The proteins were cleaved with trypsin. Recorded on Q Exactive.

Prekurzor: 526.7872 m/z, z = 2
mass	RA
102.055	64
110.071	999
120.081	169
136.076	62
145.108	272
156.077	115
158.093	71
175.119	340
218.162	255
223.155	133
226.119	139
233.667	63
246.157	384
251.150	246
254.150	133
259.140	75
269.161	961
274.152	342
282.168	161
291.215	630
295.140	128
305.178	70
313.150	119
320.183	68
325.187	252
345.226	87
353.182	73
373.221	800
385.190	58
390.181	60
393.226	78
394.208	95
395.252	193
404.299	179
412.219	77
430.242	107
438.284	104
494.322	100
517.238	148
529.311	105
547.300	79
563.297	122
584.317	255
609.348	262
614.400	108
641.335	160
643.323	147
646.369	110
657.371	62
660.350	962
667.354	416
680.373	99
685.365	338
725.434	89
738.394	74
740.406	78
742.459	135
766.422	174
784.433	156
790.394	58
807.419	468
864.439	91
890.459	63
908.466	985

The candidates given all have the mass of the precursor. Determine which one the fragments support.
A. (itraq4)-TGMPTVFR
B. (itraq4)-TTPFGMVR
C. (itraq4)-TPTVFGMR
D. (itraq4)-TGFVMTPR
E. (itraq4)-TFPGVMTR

Answer E: (itraq4)-TFPGVMTR. The counts of b and y ions that match are 3 for A, 3 for B, 3 for C, 4 for D and 8 for E.

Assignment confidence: very strong, 99%
Fragment assignments: F immonium (120.08), intact tag (145.11), y1-NH3 (158.09), y1 (175.12), a1 (218.16), b1 (246.16), int PGV (254.15), y2-NH3 (259.14), int PGVM (385.19), y3-NH3 (390.18), b2 (393.23), b4 (547.30), y5 (563.30), y6-NH3 (643.32), b5 (646.37), y6 (660.35), y7-NH3 (790.39), y7 (807.42)